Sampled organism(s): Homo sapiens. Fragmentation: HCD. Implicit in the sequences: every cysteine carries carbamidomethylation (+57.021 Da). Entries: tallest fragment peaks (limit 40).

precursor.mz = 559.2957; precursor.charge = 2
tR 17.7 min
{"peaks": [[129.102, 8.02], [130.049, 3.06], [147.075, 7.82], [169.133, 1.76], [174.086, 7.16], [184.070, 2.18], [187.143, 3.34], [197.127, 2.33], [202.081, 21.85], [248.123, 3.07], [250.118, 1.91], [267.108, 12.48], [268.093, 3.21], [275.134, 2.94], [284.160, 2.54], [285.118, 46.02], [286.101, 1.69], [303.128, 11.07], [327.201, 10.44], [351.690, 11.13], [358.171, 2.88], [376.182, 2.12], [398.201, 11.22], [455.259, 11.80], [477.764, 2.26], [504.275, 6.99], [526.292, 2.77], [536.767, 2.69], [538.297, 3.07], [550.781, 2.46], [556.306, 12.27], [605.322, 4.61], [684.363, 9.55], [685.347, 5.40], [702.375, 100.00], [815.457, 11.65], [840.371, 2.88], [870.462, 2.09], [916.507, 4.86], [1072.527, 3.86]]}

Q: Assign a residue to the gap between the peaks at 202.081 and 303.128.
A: The spacing comes out at 101.047. That corresponds to threonine (T), residue mass 101.048.

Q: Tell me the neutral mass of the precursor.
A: 1116.577 Da, i.e. (m/z − 1.00728) × 2.

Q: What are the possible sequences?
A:
1. NSTIPTKQTQ (high)

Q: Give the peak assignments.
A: 130.049 (y(1)-NH3) | 147.075 (y(1)) | 174.086 (a(2)) | 184.070 (b(2)-H2O) | 202.081 (b(2)) | 248.123 (y(2)) | 275.134 (a(3)) | 285.118 (b(3)-H2O) | 286.101 (b(3)-NH3) | 303.128 (b(3)) | 327.201 (int. PTK) | 351.690 (y(6)^2) | 358.171 (y(3)-H2O) | 376.182 (y(3)) | 398.201 (b(4)-H2O) | 455.259 (int. PTKQ) | 504.275 (y(4)) | 550.781 (p-NH3^2) | 556.306 (int. PTKQT) | 605.322 (y(5)) | 684.363 (y(6)-H2O) | 685.347 (y(6)-NH3) | 702.375 (y(6)) | 815.457 (y(7)) | 870.462 (b(8)) | 916.507 (y(8))

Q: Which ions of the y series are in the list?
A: y1, y2, y3, y4, y5, y6, y7 and y8.